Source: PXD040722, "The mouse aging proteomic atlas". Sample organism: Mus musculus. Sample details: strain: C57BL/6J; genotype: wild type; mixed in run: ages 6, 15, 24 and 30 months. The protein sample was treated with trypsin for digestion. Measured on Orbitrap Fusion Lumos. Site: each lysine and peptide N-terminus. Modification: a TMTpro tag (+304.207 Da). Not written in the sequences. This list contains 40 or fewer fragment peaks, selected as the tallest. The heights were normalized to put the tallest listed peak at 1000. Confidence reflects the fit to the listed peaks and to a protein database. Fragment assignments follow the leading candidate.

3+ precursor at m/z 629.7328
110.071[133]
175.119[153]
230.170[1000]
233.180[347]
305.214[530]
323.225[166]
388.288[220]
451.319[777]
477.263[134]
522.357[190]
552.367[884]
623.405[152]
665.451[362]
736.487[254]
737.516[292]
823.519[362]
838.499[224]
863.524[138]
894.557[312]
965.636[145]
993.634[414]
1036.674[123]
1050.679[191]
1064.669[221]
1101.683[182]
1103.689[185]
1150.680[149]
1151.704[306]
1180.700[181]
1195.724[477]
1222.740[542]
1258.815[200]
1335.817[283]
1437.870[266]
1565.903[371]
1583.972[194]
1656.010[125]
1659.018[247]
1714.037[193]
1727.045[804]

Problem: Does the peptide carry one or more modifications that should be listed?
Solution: Modifications to report: none.

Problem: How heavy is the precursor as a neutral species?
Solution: The calculation (m/z − 1.00728) × 3 returns 1886.177 Da.

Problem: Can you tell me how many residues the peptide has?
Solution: The peptide is 9 residues long.

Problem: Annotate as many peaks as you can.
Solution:
y1 +K: 451.319
y2 +T: 552.367
y3 +I: 665.451
y4 +A: 736.487
y5 +S: 823.519
y6 +A: 894.557
y8 +QQ: 1150.680
b1 +K: 737.516
b3 +QQ: 993.634
b4 +A: 1064.669
b5 +S: 1151.704
b6 +A: 1222.740
b7 +I: 1335.817
a3: 965.636
a4: 1036.674
whole tag: 305.214

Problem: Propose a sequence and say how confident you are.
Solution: KQQASAITK (0.99)

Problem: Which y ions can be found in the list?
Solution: y1, y2, y3, y4, y5, y6 and y8.

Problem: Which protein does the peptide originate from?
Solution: Myozenin-2 (Myoz2, Q9JJW5), residues 12 to 20.